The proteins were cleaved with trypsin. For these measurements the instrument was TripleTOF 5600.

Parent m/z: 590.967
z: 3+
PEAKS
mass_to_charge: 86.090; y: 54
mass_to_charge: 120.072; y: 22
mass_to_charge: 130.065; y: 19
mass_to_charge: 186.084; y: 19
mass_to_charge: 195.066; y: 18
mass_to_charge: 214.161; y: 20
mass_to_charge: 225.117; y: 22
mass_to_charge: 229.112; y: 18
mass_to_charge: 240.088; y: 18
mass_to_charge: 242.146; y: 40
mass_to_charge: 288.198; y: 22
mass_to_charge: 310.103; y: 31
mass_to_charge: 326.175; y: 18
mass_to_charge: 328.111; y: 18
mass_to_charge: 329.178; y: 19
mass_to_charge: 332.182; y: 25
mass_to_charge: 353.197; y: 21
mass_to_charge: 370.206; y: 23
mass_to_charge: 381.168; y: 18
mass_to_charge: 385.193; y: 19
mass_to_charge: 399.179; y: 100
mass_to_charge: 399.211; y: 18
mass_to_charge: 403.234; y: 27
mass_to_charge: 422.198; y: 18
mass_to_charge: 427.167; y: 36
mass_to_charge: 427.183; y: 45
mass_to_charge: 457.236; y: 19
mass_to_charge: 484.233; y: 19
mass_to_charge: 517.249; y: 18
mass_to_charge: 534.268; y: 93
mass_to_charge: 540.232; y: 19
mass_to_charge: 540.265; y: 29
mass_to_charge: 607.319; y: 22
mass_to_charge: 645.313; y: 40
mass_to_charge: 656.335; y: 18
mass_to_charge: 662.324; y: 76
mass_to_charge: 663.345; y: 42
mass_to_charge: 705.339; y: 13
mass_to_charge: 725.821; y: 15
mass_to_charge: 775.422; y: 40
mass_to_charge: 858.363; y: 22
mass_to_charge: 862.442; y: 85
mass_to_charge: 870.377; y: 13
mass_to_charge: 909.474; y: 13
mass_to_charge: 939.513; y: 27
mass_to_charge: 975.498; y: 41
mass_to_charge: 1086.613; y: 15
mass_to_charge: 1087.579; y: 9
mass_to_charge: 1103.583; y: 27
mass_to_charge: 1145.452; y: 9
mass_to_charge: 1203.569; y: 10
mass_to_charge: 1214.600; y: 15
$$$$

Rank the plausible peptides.
(-17.03)-QTDVLQQLSIQMANAK (confidence 99%)

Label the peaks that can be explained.
- b3-H2O, 310.103
- b3, 328.111
- int(QLS), 329.178
- int(LQQ), 370.206
- y4, 403.234
- b4, 427.183
- int(QQLS), 457.236
- y5-NH3, 517.249
- y5, 534.268
- b5, 540.265
- y11-H2O^2, 607.319
- y6-NH3, 645.313
- y6, 662.324
- y7, 775.422
- y8, 862.442
- b8, 909.474
- y10, 1103.583
- y11-NH3, 1214.600

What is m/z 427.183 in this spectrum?
That's b4 at m/z 427.183, in other words the first 4 residues (QTDV), charge 1+.